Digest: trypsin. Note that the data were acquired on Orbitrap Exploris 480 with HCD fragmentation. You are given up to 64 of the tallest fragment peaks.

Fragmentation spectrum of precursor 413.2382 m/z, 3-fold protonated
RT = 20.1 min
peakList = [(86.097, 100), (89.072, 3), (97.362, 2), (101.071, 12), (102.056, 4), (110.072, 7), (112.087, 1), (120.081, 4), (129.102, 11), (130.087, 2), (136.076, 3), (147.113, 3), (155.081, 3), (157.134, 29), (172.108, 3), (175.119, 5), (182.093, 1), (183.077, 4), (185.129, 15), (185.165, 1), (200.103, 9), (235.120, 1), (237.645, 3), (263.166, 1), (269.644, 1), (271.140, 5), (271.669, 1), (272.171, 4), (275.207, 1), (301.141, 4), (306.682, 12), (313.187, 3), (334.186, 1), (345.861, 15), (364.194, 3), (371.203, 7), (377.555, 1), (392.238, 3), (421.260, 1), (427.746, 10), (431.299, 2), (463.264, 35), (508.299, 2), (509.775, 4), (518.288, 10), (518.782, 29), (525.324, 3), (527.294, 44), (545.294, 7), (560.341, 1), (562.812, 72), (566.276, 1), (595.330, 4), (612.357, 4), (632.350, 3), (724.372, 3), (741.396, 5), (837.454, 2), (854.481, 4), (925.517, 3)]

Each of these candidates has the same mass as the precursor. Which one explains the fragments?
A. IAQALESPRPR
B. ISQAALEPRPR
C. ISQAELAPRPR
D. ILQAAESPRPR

Option A.

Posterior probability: 0.99
Annotated peaks:
175.119 → y1+
272.171 → y2+
525.324 → y4+
263.166 → y4++
612.357 → y5+
306.682 → y5++
741.396 → y6+
371.203 → y6++
854.481 → y7+
427.746 → y7++
925.517 → y8+
463.264 → y8++
527.294 → y9++
562.812 → y10++
185.129 → b2+
313.187 → b3+
508.299 → y4-NH3+
595.330 → y5-NH3+
724.372 → y6-NH3+
837.454 → y7-NH3+
518.288 → y9-H2O++
518.782 → y9-NH3++
157.134 → a2+
172.108 → internal AQ-CO
200.103 → internal AQ
271.140 → internal AQA
86.097 → imm L/I
101.071 → imm Q
102.056 → imm E
112.087 → imm R-NH3